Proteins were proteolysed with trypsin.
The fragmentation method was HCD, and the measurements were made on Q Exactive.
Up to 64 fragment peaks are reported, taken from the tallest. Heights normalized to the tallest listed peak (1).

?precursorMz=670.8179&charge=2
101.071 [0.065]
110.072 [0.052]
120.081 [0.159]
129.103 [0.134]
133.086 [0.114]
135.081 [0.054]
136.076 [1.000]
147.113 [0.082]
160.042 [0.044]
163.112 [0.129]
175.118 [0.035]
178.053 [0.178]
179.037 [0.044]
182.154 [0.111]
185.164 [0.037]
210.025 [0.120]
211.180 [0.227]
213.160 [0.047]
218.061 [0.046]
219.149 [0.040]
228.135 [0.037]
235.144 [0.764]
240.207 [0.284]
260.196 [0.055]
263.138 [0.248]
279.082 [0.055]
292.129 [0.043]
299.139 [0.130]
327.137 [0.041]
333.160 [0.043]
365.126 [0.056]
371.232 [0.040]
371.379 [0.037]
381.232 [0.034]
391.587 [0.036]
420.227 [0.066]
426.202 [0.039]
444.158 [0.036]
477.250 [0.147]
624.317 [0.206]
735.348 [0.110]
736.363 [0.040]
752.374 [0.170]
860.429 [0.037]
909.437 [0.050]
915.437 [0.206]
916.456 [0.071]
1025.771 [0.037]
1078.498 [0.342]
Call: YVYYQFGC(cam)LK - secure, 99%
PTMs: carbamidomethylation on C8
Molecular formula: C65H89N13O16S
Mass error: -4.4 ppm
Observed mass: 1339.621 Da
Order not shown by the fragments: Y1-V2
Matched peaks: imm Q 101.071; imm F 120.081; y1-H2O 129.103; imm Y 136.076; y1 147.113; int GC(cam) 218.061; a2 235.144; y2 260.196; b2 263.138; int YQ 292.129; int FGC(cam) 365.126; y3 420.227; b3 426.202; y4 477.250; y5 624.317; y6-NH3 735.348; y6 752.374; y7 915.437; y8 1078.498